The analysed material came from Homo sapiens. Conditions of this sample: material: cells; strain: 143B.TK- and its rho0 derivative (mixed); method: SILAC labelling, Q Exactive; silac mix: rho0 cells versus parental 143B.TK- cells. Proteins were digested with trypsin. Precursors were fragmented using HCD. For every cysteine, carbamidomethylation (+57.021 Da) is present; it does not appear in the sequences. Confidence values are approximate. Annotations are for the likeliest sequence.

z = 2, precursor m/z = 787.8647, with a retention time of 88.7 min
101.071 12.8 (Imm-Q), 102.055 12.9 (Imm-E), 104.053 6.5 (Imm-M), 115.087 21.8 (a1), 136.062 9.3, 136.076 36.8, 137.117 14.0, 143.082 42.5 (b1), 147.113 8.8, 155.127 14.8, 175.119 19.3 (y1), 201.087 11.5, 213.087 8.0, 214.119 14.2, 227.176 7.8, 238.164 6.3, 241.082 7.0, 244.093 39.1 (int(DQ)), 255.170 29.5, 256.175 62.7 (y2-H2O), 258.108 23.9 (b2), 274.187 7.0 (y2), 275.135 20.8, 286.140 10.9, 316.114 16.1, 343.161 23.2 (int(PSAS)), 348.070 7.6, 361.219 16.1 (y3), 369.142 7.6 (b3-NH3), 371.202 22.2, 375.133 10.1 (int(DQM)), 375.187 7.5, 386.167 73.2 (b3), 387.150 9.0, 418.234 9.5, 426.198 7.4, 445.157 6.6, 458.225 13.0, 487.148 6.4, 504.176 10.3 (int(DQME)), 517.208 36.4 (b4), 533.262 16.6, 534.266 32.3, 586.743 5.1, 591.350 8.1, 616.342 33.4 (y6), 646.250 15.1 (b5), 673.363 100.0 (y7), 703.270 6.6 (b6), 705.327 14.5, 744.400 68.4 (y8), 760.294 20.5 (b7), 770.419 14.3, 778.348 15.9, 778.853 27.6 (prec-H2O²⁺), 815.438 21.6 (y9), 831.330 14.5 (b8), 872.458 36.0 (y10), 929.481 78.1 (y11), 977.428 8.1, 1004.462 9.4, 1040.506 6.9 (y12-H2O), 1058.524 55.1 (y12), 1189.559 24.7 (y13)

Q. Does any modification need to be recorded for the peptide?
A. Yes. Mods: carbamylation on the N-terminus.

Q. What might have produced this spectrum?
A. [Carbamyl]-VDQMEGGAAGPSASVR, high, 99%